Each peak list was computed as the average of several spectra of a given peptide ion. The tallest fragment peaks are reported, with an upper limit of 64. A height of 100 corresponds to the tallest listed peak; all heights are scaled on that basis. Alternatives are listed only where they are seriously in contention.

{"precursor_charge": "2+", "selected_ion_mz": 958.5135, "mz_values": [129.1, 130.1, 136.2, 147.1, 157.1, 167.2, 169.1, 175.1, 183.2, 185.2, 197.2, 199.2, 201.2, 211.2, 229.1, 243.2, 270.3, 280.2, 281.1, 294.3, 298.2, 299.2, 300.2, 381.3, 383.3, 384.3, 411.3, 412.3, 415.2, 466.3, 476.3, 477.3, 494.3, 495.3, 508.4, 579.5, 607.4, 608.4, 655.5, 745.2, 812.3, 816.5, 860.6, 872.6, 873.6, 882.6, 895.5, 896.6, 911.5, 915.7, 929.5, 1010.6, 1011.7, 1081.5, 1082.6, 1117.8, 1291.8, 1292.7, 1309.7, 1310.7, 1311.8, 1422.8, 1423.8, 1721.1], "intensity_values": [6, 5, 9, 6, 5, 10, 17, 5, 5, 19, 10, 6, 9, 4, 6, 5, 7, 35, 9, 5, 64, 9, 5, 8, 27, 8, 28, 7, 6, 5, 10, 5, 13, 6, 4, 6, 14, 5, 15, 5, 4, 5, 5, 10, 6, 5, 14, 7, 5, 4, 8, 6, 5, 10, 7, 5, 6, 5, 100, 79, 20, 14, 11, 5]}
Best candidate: PVPSIIPMADGGSSLLSFK
Confidence: almost certain, 99%
Monoisotopic mass: 1915.0125 Da
Bond coverage: 6 of 18
Order not fixed by the main ion series: P1-V2, P3-I6, P7-M8, G11-F18
Peak identities:
mz,ion
129.1,y1-H2O
147.1,y1
169.1,a2
197.2,b2
466.3,a5
476.3,b5-H2O or y4-H2O
494.3,y4 or b5
579.5,a6
607.4,y5 or b6
655.5,y13^2
860.6,y17^2
895.5,y9
896.6,y9 isotope
1010.6,y10
1081.5,y11
1082.6,y11 isotope
1309.7,y13
1310.7,y13 isotope
1422.8,y14 or b15

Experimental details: The specimen is from Zea mays. MS2 fragmentation method: HCD. The fragment scans are low resolution (about ±0.5 m/z).